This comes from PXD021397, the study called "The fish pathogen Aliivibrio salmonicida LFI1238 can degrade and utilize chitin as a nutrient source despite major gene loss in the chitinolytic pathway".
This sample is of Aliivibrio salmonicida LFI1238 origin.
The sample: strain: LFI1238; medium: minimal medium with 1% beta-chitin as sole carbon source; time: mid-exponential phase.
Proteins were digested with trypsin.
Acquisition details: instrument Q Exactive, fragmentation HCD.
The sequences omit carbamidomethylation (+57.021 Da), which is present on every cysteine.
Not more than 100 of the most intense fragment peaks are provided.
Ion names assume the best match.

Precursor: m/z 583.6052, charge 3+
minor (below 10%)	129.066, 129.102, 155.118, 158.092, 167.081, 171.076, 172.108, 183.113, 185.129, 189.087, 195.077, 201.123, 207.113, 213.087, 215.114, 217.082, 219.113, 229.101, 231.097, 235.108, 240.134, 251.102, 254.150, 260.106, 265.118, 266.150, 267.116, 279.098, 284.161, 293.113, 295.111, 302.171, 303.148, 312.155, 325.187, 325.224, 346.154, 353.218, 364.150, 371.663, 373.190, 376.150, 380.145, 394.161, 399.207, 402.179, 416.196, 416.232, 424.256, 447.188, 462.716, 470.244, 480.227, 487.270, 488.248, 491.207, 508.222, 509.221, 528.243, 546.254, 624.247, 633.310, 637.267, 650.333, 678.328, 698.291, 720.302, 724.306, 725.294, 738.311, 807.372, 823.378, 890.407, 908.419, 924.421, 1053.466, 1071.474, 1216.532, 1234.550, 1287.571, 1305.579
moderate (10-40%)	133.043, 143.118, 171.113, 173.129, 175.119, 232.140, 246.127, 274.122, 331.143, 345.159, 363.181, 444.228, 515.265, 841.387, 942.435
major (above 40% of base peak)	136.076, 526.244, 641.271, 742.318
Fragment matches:
- 175.119: y1
- 232.140: y2
- 363.181: y3
- 526.244: y4
- 641.271: y5
- 742.318: y6
- 371.663: y6++
- 841.387: y7
- 942.435: y8
- 1071.474: y9
- 1234.550: y10
- 1305.579: y11
- 171.113: b2
- 331.143: b3
- 444.228: b4
- 515.265: b5
- 678.328: b6
- 807.372: b7
- 908.419: b8
- 158.092: y1-NH3
- 215.114: y2-NH3
- 346.154: y3-NH3
- 509.221: y4-NH3
- 624.247: y5-NH3
- 724.306: y6-H2O
- 725.294: y6-NH3
- 823.378: y7-H2O
- 924.421: y8-H2O
- 462.716: y8-H2O++
- 1053.466: y9-H2O
- 1216.532: y10-H2O
- 1287.571: y11-H2O
- 890.407: b8-H2O
- 143.118: a2
- 303.148: a3
- 416.232: a4
- 487.270: a5
- 650.333: a6
- 173.129: TV-CO internal
- 183.113: TV-H2O internal
- 185.129: IA internal
- 189.087: TD-CO internal
- 201.123: TV internal
- 207.113: AY-CO internal
- 213.087: ET-H2O internal
- 217.082: TD internal
- 231.097: ET internal
- 235.108: AY internal
- 246.127: CI-CO internal
- 251.102: DY-CO internal
- 260.106: VC internal
- 265.118: YE-CO internal
- 267.116: YM-CO internal
- 274.122: CI internal
- 279.098: DY internal
- 284.161: TVT-H2O internal
- 293.113: YE internal
- 295.111: YM internal
- 302.171: TVT internal
- 345.159: CIA internal
- 364.150: AYE internal
- 373.190: VCI internal
- 376.150: YET-H2O internal
- 380.145: TDY internal
- 394.161: YET internal
- 508.222: CIAY internal
- 133.043: Imm-C(cam)
- 136.076: Imm-Y
Sequence: AVCIAYETVTDYMGR, 0.99
Monoisotopic mass: 1747.7909 Da | Error: +1.6 ppm | Bond coverage: 13 of 14 | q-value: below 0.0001 | Protein match: Alanine dehydrogenase (aladh, B6ENN0) | Protein positions: 112-126 | Organism: Aliivibrio salmonicida | Measured neutral mass: 1747.794 Da | Order not shown by the fragments: A1-V2